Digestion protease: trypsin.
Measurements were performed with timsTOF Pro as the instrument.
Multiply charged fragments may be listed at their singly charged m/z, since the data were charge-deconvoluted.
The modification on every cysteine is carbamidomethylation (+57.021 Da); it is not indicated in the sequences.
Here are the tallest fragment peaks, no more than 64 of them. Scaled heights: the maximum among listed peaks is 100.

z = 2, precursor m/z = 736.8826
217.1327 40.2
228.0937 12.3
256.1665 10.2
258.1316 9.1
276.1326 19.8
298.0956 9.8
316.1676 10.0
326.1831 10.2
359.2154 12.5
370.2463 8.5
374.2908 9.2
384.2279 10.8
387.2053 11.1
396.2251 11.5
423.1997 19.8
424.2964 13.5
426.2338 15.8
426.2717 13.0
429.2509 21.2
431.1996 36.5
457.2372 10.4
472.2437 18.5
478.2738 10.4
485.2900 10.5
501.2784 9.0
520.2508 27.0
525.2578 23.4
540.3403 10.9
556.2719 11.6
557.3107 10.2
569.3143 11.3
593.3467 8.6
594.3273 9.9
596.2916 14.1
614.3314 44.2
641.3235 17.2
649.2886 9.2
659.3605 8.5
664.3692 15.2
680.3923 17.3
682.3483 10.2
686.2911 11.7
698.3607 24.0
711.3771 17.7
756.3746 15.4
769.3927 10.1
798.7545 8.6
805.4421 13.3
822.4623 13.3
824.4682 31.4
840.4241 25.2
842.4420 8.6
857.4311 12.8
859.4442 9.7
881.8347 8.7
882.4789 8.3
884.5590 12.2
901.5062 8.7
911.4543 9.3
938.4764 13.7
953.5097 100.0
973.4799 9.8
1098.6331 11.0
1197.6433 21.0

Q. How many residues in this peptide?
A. A total of 14 residues.

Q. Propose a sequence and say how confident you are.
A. LMLAAGGPLEPFWA (0.99)

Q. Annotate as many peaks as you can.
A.
* 217.1327 = a2
* 256.1665 = LAA internal
* 276.1326 = y2
* 316.1676 = MLA internal
* 387.2053 = MLAA internal
* 423.1997 = y3
* 429.2509 = b4
* 520.2508 = y4
* 557.3107 = b6
* 614.3314 = b7
* 649.2886 = y5
* 711.3771 = b8
* 824.4682 = b9
* 859.4442 = y7
* 953.5097 = b10
* 973.4799 = y9
* 1197.6433 = b12

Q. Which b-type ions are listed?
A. b4, b6, b7, b8, b9, b10 and b12.

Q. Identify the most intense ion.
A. Identity of m/z 953.5097: b10 - the first 10 residues (LMLAAGGPLE), charge 1+.

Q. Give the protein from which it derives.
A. Sulfite oxidase, mitochondrial (Suox, Q8R086), residues 126 to 139.

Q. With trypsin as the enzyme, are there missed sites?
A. Missed sites: 0.